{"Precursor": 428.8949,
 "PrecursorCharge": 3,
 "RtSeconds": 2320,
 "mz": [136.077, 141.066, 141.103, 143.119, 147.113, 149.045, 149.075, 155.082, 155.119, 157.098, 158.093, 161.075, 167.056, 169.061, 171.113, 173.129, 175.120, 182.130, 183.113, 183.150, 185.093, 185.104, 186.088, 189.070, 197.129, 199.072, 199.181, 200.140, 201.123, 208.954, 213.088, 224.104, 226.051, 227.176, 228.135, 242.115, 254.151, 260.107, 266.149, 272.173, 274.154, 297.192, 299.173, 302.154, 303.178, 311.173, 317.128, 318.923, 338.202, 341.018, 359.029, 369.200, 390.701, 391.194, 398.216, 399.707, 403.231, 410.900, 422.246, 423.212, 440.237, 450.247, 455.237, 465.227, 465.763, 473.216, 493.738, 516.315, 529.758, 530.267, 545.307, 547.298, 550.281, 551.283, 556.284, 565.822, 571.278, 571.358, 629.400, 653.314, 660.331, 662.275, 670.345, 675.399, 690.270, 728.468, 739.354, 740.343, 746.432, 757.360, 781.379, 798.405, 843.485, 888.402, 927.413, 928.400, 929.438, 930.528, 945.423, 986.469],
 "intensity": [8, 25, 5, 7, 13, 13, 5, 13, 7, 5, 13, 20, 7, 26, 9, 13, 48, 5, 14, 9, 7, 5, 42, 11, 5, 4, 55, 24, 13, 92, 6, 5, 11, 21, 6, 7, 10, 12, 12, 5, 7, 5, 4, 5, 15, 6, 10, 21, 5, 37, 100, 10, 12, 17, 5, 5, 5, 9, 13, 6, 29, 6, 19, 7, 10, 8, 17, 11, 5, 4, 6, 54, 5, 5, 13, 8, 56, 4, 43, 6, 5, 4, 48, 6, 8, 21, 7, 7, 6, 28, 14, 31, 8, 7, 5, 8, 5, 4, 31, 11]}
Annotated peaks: 147.11 is y1, 398.22 is y4, 455.24 is y5, 556.28 is y6, 757.36 is y8, 888.40 is y9, 945.42 is y10, 473.22 is y10++, 529.76 is y11++, 227.18 is b2, 739.35 is y8-H2O, 927.41 is y10-H2O, 928.40 is y10-NH3, 199.18 is a2
Possible sequences: {"ILIGMSNTGGGHK": "99%"}
Modified residues: none; Chemical formula: C54H93N17O17S; Calculated monoisotopic mass: 1283.6656 Da; Explained intensity: 15%; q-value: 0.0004; Taxon: Chlamydomonas reinhardtii

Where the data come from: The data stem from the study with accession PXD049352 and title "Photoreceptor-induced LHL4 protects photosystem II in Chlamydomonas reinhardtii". The biological source of the sample is Chlamydomonas reinhardtii. The proteins underwent trypsin digestion. Instrument for these spectra: Orbitrap Exploris 480.